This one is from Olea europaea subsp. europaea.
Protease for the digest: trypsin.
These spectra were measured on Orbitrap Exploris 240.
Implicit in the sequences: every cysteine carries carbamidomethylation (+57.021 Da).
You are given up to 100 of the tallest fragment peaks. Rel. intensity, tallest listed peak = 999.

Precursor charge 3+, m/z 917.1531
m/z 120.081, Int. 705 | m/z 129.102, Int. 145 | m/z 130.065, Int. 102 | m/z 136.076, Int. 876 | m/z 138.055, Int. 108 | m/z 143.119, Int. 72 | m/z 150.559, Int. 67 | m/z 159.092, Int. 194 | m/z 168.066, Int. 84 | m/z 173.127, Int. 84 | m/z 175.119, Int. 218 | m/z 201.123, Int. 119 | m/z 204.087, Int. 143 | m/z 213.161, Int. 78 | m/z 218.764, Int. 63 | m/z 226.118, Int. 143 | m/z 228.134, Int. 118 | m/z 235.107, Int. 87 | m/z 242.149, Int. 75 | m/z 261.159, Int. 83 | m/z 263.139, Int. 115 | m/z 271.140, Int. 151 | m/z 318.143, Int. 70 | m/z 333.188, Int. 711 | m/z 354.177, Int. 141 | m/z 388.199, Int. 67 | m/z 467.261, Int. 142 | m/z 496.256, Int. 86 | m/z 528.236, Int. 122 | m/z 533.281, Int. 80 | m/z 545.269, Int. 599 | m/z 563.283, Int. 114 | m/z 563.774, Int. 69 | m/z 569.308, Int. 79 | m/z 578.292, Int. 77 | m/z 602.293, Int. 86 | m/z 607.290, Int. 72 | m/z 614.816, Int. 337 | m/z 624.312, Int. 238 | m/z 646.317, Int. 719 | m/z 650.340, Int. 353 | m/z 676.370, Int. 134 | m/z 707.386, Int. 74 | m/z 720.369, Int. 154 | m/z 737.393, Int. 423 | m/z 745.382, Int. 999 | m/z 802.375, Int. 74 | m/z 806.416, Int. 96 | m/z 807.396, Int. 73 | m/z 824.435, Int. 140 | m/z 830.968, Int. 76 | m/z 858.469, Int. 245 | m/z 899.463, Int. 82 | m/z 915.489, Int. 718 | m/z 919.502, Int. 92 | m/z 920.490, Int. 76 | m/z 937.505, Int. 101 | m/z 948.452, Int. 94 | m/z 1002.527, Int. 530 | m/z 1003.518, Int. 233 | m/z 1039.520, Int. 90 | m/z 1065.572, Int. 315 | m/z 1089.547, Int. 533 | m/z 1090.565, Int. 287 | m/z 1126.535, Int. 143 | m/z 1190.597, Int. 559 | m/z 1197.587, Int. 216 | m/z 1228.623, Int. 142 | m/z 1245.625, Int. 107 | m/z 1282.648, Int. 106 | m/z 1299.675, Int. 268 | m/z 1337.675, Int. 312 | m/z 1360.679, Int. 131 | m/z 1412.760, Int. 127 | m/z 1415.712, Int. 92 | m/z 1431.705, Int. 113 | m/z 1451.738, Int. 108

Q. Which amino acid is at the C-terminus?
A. It is arginine (R).

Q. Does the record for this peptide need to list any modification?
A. Nope.

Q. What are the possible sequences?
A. VGNPQQISLQYALFTSSGIVTPDGTR
Probability: 90%

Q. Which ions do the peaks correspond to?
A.
120.081: F immonium
129.102: a2
136.076: Y immonium
173.127: int. IS-CO
175.119: y1
201.123: int. IS
213.161: int. IV
226.118: int. PQ
235.107: int. YA
242.149: int. QI
261.159: int. LF
271.140: b3
333.188: y3
354.177: int. PQQ
467.261: int. PQQI
496.256: b5
528.236: y5-NH3
545.269: y5
607.290: b6-NH3
624.312: b6
646.317: y6
720.369: b7-NH3
737.393: b7
745.382: y7
806.416: b8-H2O
807.396: b8-NH3
824.435: b8
858.469: y8
915.489: y9
919.502: b9-H2O
920.490: b9-NH3
937.505: b9
1002.527: y10
1065.572: b10
1089.547: y11
1190.597: y12
1228.623: b11
1282.648: b12-NH3
1299.675: b12
1337.675: y13
1412.760: b13

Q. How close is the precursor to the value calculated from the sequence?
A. The m/z calculates to 917.1434, so the error is +10.6 ppm.

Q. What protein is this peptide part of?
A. Glucan endo-1,3-beta-glucosidase, acidic-like (OLEA9_A066957, A0A8S0T8E1), residues 212 to 237.

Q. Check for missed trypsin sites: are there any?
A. No missed sites.

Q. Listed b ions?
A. b3, b5, b6, b7, b8, b9, b10, b11, b12 and b13.